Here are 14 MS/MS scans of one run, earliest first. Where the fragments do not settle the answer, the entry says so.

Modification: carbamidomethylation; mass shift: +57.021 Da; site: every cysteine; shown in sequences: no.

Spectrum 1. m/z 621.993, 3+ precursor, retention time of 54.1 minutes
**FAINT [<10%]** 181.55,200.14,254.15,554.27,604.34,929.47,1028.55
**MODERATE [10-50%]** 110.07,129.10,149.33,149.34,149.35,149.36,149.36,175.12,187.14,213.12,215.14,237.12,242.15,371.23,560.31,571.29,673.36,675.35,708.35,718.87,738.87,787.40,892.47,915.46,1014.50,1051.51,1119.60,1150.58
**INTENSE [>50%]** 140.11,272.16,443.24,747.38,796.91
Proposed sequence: SK(+56.03)VGSTENIK(+56.03)HQPGGGR - highly likely, 90%
Peak labels:
m/z 272.16: b2
m/z 796.91: y15(2+)
m/z 443.24: y5
m/z 747.38: y14(2+)
m/z 708.35: y7
m/z 892.47: y8
m/z 571.29: y6
m/z 371.23: b3
m/z 718.87: y13(2+)
m/z 560.31: y10(2+)
m/z 1119.60: y10
m/z 175.12: y1
m/z 675.35: y12(2+)
m/z 738.87: y14-17(2+)
m/z 110.07: imm(H)
m/z 254.15: b2-18
m/z 554.27: y6-17

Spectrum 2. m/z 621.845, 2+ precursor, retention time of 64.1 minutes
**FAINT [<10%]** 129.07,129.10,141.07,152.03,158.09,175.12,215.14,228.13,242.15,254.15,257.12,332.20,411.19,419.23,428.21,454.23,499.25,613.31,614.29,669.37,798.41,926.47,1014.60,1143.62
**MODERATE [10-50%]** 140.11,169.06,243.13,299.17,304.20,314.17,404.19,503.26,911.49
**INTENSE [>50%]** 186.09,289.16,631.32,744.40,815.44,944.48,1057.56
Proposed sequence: K(+56.03)FLEHLSGAGK - about even, 40%
Peak labels:
m/z 304.20: a2
m/z 911.49: b7
m/z 798.41: y8
m/z 332.20: b2
m/z 129.10: y1-18
m/z 419.23: y5
m/z 669.37: y7

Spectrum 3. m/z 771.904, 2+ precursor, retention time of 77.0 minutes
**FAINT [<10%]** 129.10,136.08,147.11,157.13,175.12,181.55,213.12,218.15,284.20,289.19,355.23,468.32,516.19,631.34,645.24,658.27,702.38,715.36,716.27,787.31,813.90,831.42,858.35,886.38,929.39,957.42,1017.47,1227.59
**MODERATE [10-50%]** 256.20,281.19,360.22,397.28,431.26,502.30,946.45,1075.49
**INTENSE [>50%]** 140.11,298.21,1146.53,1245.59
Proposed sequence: IK(+56.03)VAEDEAEAAAAAK - highly likely, 90%
Peak labels:
m/z 298.21: b2
m/z 1245.59: y13
m/z 1146.53: y12
m/z 397.28: b3
m/z 1075.49: y11
m/z 946.45: y10
m/z 256.20: internal-K(+56.03)V-28
m/z 360.22: y4
m/z 281.19: b2-17
m/z 502.30: y6
m/z 431.26: y5
m/z 702.38: y8
m/z 129.10: y1-18
m/z 284.20: internal-K(+56.03)V
m/z 831.42: y9
m/z 289.19: y3
m/z 631.34: y7
m/z 218.15: y2
m/z 468.32: b4
m/z 355.23: internal-K(+56.03)VA
m/z 147.11: y1
m/z 715.36: y14(2+)
m/z 1227.59: y13-18

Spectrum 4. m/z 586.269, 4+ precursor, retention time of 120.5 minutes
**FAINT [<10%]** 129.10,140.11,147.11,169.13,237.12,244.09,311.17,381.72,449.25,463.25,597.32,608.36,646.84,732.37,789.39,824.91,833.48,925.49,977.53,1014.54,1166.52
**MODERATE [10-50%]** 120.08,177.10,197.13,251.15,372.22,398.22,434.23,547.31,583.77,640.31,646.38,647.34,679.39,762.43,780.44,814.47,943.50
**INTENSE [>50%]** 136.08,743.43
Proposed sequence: GFDQDMANK(+56.03)IGEHMEEHGIK - about even, 40%
Peak labels:
m/z 177.10: a2
m/z 120.08: imm(F)
m/z 583.77: y10(2+)
m/z 640.31: y11(2+)
m/z 824.91: y14(2+)
m/z 789.39: y13(2+)
m/z 1166.52: y10
m/z 129.10: y1-18
m/z 147.11: y1
m/z 732.37: y12(2+)

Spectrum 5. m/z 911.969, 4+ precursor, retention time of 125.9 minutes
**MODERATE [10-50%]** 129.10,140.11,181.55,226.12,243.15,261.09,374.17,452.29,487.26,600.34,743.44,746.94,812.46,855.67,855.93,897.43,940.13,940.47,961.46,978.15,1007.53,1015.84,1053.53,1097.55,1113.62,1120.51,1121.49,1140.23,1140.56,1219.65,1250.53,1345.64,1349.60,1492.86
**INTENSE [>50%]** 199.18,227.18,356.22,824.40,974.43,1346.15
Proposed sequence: LLEMILNKPGLK(+56.03)YKPVCNQVECHPYFNQR - less likely, 20%; alternatively LLEMILNKPGLKYK(+56.03)PVCNQVECHPYFNQR - less likely, 15%
Too few site-determining ions to place the modification firmly.
Peak labels under the best match:
m/z 824.40: y6
m/z 1346.15: y21(2+)+i
m/z 199.18: a2
m/z 227.18: b2
m/z 356.22: b3
m/z 974.43: y15(2+)
m/z 897.43: y21(3+)
m/z 1345.64: y21(2+)
m/z 487.26: b4
m/z 1140.56: y27(3+)+i
m/z 1015.84: y24(3+)
m/z 374.17: internal-LEM
m/z 940.47: y22(3+)+i
m/z 1121.49: y8
m/z 1250.53: y9
m/z 961.46: y7
m/z 743.44: internal-PGLK(+56.03)YK
m/z 600.34: b5
m/z 1053.53: y25(3+)
m/z 452.29: internal-PGLK(+56.03)
m/z 261.09: internal-EM
m/z 243.15: internal-NK
m/z 978.15: y23(3+)
m/z 940.13: y22(3+)
m/z 1140.23: y27(3+)
m/z 1349.60: y10

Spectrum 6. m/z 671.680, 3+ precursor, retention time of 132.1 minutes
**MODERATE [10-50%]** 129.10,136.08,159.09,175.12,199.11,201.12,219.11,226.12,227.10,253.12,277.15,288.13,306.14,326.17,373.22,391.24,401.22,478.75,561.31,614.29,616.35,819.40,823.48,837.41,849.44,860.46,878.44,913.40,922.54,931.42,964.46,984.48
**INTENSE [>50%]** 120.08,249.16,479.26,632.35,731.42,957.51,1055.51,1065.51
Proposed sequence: EK(+56.03)THVADFAPEVAWVTR with an M+1 precursor - highly likely, 90%
Peak labels:
m/z 957.51: y8
m/z 120.08: imm(F)
m/z 632.35: y5
m/z 479.26: y8(2+)
m/z 731.42: y6
m/z 1055.51: b9
m/z 159.09: imm(W)
m/z 227.10: internal-PE
m/z 561.31: y4
m/z 984.48: b8
m/z 837.41: b7
m/z 819.40: b14(2+)
m/z 860.46: y7
m/z 201.12: internal-VT
m/z 175.12: y1
m/z 199.11: b3-18(2+)
m/z 219.11: internal-FA
m/z 326.17: internal-PEV

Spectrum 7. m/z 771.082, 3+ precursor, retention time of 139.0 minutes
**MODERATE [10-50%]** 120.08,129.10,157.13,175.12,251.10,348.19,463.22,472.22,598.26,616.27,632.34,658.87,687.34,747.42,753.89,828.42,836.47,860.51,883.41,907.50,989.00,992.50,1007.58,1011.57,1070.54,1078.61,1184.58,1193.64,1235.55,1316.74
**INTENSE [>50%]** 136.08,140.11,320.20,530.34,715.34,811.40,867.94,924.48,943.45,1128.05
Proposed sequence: no reliable match

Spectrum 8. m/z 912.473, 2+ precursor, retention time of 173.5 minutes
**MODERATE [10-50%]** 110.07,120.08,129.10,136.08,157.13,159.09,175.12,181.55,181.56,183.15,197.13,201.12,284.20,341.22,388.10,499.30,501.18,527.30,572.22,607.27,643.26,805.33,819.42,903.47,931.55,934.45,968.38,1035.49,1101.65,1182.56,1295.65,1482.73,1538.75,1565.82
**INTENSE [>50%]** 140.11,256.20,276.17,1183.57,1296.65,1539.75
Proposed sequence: K(+56.03)VGWIFTDLVSEDTR with an M+2 precursor - more likely than not, 75%
Peak labels:
m/z 1183.57: y10+i
m/z 256.20: a2
m/z 1539.75: y13+i
m/z 1296.65: y11+i
m/z 276.17: y2
m/z 1182.56: y10
m/z 284.20: b2
m/z 341.22: b3
m/z 175.12: y1
m/z 1295.65: y11
m/z 157.13: a1
m/z 819.42: y7
m/z 1035.49: y9
m/z 499.30: a4
m/z 159.09: imm(W)
m/z 607.27: y5
m/z 120.08: imm(F)
m/z 527.30: b4
m/z 934.45: y8
m/z 1538.75: y13

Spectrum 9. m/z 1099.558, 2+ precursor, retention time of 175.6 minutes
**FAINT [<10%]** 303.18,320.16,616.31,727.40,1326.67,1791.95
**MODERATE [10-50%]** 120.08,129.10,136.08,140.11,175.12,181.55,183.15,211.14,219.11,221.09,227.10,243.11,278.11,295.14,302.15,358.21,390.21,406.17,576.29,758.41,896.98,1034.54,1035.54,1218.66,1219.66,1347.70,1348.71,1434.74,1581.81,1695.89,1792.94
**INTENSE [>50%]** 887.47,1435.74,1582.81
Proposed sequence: YGGQPLFSEK(+56.03)FPTLWSGAR with an M+1 precursor - highly likely, 90%
Peak labels:
m/z 1435.74: y12+i
m/z 887.47: y8
m/z 1582.81: y13+i
m/z 1035.54: y9+i
m/z 1792.94: y15+i
m/z 1434.74: y12
m/z 1034.54: y9
m/z 1219.66: y10+i
m/z 211.14: internal-PL
m/z 1348.71: y11+i
m/z 406.17: b4
m/z 390.21: y4
m/z 221.09: b2
m/z 576.29: y5
m/z 183.15: internal-PL-28
m/z 136.08: imm(Y)
m/z 1218.66: y10
m/z 1581.81: y13
m/z 1347.70: y11
m/z 175.12: y1
m/z 120.08: imm(F)
m/z 358.21: internal-PLF
m/z 758.41: internal-PLFSEK(+56.03)
m/z 278.11: b3
m/z 243.11: internal-GGQ
m/z 303.18: y3
m/z 1791.95: y15
m/z 616.31: b6

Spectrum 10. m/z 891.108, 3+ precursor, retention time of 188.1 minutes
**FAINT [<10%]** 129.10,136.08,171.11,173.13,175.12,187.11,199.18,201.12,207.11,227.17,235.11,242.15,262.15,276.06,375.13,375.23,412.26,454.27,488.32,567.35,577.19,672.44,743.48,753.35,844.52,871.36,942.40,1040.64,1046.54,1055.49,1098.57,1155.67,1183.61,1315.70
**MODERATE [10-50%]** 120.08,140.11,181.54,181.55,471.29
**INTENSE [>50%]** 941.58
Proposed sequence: MSSFGDFVALSDVCDVPTAK(+56.03)IISR - highly likely, 90%
Peak labels:
m/z 941.58: y8
m/z 471.29: y8(2+)
m/z 120.08: imm(F)
m/z 1315.70: y11
m/z 235.11: internal-SF
m/z 488.32: y4
m/z 743.48: y6
m/z 844.52: y7
m/z 276.06: internal-CD
m/z 375.13: internal-DVC
m/z 1183.61: y21(2+)
m/z 175.12: y1
m/z 1155.67: y10
m/z 454.27: internal-PTAK(+56.03)
m/z 262.15: y2
m/z 201.12: internal-LS
m/z 672.44: y5
m/z 942.40: b9
m/z 207.11: internal-SF-28
m/z 173.13: internal-LS-28
m/z 1040.64: y9
m/z 1055.49: b10
m/z 871.36: b8
m/z 375.23: y3
m/z 567.35: internal-PTAK(+56.03)I
m/z 199.18: internal-II-28
m/z 227.17: internal-II
m/z 171.11: internal-VA

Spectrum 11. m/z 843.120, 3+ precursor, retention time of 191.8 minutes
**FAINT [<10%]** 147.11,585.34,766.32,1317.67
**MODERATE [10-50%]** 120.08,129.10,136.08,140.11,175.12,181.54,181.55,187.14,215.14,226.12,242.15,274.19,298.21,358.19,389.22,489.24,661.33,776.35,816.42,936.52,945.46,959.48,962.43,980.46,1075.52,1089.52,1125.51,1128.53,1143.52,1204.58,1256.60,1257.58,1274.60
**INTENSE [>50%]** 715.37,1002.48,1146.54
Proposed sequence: TIELDGK(+56.03)TIK(+56.03)LQIWDTAGQER - less likely, 35%
Peak labels:
m/z 187.14: a2
m/z 962.43: y8
m/z 215.14: b2
m/z 175.12: y1
m/z 776.35: y7
m/z 1075.52: y9
m/z 661.33: y6
m/z 489.24: y4

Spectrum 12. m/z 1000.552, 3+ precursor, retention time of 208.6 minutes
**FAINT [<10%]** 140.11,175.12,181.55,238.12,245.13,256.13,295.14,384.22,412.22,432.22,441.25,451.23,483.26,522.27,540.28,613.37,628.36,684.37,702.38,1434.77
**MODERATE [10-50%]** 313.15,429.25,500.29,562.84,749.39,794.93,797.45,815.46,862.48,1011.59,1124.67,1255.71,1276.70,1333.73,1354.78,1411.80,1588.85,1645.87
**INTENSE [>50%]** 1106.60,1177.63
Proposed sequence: LPFK(+56.03)ATTPVIMVGPGTGVAPFIGFIQER - less likely, 30%
Peak labels:
m/z 1106.60: y9
m/z 1177.63: y10
m/z 1011.59: b9
m/z 1333.73: y12
m/z 1124.67: b10
m/z 749.39: y6
m/z 1645.87: y16
m/z 1588.85: y15
m/z 1276.70: y11
m/z 815.46: b7
m/z 794.93: y15(2+)
m/z 562.84: b10(2+)
m/z 797.45: b7-18
m/z 429.25: internal-PFK(+56.03)
m/z 313.15: internal-GPGT
m/z 862.48: y7
m/z 1255.71: b11
m/z 1354.78: b12
m/z 500.29: internal-PFK(+56.03)A
m/z 1411.80: b13
m/z 483.26: internal-PGTGVA
m/z 613.37: b5
m/z 412.22: internal-PGTGV
m/z 256.13: internal-PGT
m/z 1434.77: y13
m/z 175.12: y1
m/z 628.36: b11(2+)
m/z 238.12: internal-PGT-18
m/z 432.22: y3
m/z 245.13: internal-PF
m/z 702.38: internal-PFK(+56.03)ATT

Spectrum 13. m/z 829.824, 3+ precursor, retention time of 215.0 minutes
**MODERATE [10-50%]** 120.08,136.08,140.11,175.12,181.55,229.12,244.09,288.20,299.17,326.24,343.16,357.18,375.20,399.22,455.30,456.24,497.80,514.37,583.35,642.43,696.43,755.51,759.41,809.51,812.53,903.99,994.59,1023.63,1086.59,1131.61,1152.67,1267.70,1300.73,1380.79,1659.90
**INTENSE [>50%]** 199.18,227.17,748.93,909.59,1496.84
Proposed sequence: LAK(+56.03)DVLIQGLIDENPGLQLIIR - highly likely, 85%
Peak labels:
m/z 909.59: y8
m/z 199.18: internal-LI-28
m/z 227.17: internal-LI
m/z 1267.70: y11
m/z 696.43: b6
m/z 1023.63: y9
m/z 455.30: y8(2+)
m/z 497.80: b9(2+)
m/z 994.59: b9
m/z 229.12: internal-ID
m/z 288.20: y2
m/z 583.35: b5
m/z 175.12: y1
m/z 1152.67: y10
m/z 812.53: y7
m/z 809.51: b7
m/z 399.22: internal-K(+56.03)DV
m/z 1380.79: y12
m/z 244.09: internal-EN
m/z 642.43: y5
m/z 299.17: internal-IQG
m/z 755.51: y6
m/z 514.37: y4
m/z 326.24: internal-VLI

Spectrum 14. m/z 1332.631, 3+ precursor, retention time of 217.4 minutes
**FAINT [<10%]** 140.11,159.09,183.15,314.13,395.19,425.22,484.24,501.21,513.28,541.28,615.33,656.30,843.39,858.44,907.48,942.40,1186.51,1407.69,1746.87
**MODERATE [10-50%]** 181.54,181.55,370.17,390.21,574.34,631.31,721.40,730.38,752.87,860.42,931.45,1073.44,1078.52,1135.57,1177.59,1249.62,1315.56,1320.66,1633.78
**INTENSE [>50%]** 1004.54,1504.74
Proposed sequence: IGYNPDTVAFVPISGWN(+0.98)GDNMLEPSANMPWFK(+56.03)GWK - less likely, 35%; alternatively IGYNPDTVAFVPISGWNGDN(+0.98)MLEPSANMPWFK(+56.03)GWK - less likely, 5%
Peak labels under the best match:
m/z 1004.54: y7
m/z 1504.74: y12
m/z 574.34: y4
m/z 390.21: y3
m/z 721.40: y5
m/z 1177.59: b11
m/z 752.87: y12(2+)
m/z 1135.57: y8
m/z 1249.62: y9
m/z 1078.52: b10
m/z 860.42: b8
m/z 631.31: internal-PDTVAF
m/z 1320.66: y10
m/z 931.45: b9
m/z 370.17: internal-PSAN
m/z 1633.78: y13
m/z 1407.69: y11
m/z 615.33: internal-PWFK(+56.03)
m/z 159.09: imm(W)
m/z 501.21: internal-PSANM
m/z 314.13: internal-PDT
m/z 907.48: y6
m/z 843.39: b8-17
m/z 1746.87: y14
m/z 858.44: internal-PWFK(+56.03)GW
m/z 484.24: internal-PDTVA
m/z 656.30: internal-PISGWN(+0.98)
m/z 541.28: internal-PISGW

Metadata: Species in the dataset: Escherichia coli and Homo sapiens. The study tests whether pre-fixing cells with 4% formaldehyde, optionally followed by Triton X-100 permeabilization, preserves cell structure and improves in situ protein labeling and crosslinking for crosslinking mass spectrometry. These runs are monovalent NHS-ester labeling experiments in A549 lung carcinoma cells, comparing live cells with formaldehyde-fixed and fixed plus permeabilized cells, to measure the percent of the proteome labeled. Conditions of this sample: strain: A549; material: cells; treatment: 4% formaldehyde fixation; dose: 1 mM labeling reagent; time: 30 min labeling; medium: Ham's F-12K with 10% FBS. Digestion: trypsin. Acquisition details: instrument Orbitrap Eclipse, fragmentation HCD.